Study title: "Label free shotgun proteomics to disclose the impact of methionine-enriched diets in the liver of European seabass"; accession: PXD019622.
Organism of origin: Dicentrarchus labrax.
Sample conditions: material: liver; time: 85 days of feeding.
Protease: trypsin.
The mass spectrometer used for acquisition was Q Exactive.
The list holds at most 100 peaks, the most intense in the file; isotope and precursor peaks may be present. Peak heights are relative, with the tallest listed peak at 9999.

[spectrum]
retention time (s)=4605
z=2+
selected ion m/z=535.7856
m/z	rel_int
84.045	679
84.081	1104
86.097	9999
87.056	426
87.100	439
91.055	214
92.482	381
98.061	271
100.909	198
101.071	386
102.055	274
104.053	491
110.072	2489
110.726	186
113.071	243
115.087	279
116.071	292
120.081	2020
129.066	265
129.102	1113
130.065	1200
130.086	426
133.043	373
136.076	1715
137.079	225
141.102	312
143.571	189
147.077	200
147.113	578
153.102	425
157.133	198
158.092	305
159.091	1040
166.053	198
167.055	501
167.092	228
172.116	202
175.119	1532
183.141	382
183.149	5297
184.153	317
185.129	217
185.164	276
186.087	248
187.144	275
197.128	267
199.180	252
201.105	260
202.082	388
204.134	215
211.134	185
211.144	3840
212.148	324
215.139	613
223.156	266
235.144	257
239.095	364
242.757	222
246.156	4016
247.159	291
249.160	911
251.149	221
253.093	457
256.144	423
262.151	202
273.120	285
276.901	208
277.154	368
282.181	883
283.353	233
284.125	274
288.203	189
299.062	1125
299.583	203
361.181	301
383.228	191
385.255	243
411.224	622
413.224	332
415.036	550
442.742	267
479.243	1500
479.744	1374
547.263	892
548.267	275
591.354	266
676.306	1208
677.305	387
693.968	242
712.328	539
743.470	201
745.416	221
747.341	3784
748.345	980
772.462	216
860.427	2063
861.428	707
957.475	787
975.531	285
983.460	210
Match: IPLAEWDAR
Confidence in the match: high
Calculated mass: 1069.5556 Da | Matched intensity: 60% | Bonds covered: 8 of 8 | Neutral mass: 1069.557 Da | Residues whose order the peaks leave open: none
Identified fragments: y1 at 175.119; y2 at 246.156; y3 at 361.181; y4 at 547.263; y5 at 676.306; y6 at 747.341; y7 at 860.427; y8 at 957.475; y8++ at 479.243; b2 at 211.144; y1-NH3 at 158.092; a2 at 183.149; internal LA-CO at 157.133; internal LA at 185.129; internal PLA at 282.181; internal PLAE at 411.224; internal PLAEWD at 712.328; E-H2O immonium at 84.045; L/I immonium at 86.097; E immonium at 102.055; W immonium at 159.091; L/I immonium M+1 at 87.100; a2 M+1 at 184.153; b2 M+1 at 212.148; y2 M+1 at 247.159; y8++ M+1 at 479.744; y4 M+1 at 548.267; y5 M+1 at 677.305; y6 M+1 at 748.345; y7 M+1 at 861.428